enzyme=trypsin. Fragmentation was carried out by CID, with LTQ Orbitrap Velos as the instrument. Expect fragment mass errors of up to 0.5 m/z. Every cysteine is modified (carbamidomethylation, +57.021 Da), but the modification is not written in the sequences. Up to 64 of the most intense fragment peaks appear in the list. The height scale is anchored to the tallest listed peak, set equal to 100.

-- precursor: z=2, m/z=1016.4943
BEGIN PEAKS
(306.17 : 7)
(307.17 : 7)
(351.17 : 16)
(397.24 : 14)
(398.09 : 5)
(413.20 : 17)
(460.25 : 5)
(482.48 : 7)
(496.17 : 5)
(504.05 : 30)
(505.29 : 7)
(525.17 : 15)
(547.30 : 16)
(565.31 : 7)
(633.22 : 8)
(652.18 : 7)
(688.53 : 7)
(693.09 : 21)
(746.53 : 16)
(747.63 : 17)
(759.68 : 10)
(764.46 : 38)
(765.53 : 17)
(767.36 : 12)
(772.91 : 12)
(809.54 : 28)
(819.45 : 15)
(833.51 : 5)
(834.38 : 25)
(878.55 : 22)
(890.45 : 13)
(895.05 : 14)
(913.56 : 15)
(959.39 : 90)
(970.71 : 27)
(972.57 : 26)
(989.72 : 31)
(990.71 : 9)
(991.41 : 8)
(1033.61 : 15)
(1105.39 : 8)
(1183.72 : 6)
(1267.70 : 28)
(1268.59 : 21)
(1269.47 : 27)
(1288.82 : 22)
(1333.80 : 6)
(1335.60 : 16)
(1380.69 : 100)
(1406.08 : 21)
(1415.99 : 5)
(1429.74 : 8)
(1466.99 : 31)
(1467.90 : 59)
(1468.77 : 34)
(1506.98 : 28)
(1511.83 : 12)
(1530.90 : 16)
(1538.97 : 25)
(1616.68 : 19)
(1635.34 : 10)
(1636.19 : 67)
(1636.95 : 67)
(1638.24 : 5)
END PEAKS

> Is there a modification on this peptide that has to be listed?
None to report.

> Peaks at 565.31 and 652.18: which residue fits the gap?
Delta = 86.87; match: serine (S) (residue mass 87.03).

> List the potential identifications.
DSGHPASPYEIIFLRDSQ
Certainty: secure

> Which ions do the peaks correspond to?
1380.69 [y11+], 959.39 [y17++], 1636.19 [y14+], 1467.90 [y12+], 764.46 [b14++], 1468.77 [y12+ isotope], 1267.70 [b12+], 809.54 [y14-H2O++], 1538.97 [y13+], 878.55 [y7+], 1268.59 [b12+ isotope], 747.63 [y6-H2O+], 547.30 [b6-H2O+], 397.24 [b4+], 652.18 [b7+], 565.31 [b6+], 398.09 [b4+ isotope]

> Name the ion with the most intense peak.
Peak at m/z 1380.69, assigned y11+: the last 11 residues (PYEIIFLRDSQ), charge 1+.